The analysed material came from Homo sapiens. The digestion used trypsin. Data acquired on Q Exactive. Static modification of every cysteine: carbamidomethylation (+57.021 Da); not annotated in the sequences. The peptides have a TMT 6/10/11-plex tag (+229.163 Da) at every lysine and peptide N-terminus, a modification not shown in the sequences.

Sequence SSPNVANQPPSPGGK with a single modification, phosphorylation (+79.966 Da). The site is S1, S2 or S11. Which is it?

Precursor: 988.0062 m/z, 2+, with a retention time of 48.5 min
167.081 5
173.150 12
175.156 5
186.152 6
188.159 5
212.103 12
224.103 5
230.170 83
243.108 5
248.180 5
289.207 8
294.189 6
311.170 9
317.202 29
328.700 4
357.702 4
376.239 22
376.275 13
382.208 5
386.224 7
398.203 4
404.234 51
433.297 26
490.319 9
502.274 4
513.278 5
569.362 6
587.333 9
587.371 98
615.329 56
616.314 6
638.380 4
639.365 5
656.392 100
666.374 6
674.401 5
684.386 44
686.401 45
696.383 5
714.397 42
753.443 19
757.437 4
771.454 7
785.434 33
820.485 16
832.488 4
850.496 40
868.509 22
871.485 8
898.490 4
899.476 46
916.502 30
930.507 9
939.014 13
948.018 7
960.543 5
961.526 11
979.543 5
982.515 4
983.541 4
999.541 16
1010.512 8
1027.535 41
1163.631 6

The site is S11, and the peptide is written SSPNVANQPPS[+79.9663]PGGK. b2 at 404.234, b4 at 615.329 and b7 at 899.476 can be explained by S11 but not by S2. S11 accounts for b2 at 404.234, b4 at 615.329 and b7 at 899.476, which S1 cannot do.

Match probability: 99%
Fragment ions: 212.103 internal-PN, 230.170 intact tag, 243.108 internal-NQ, 289.207 a1, 311.170 internal-PNV, 317.202 b1, 376.239 a2, 376.275 y1, 382.208 internal-PNVA, 386.224 b2-H2O, 398.203 internal-SPNV, 404.234 b2, 433.297 y2, 490.319 y3, 569.362 y4-H2O, 587.333 a4, 587.371 y4, 615.329 b4, 656.392 y5-H3PO4, 686.401 a5, 696.383 b5-H2O, 714.397 b5, 753.443 y6-H3PO4, 757.437 a6, 785.434 b6, 850.496 y7-H3PO4, 871.485 a7, 899.476 b7, 939.014 precursor-H3PO4(2+), 999.541 a8, 1010.512 b8-NH3, 1027.535 b8, 1163.631 y10-H3PO4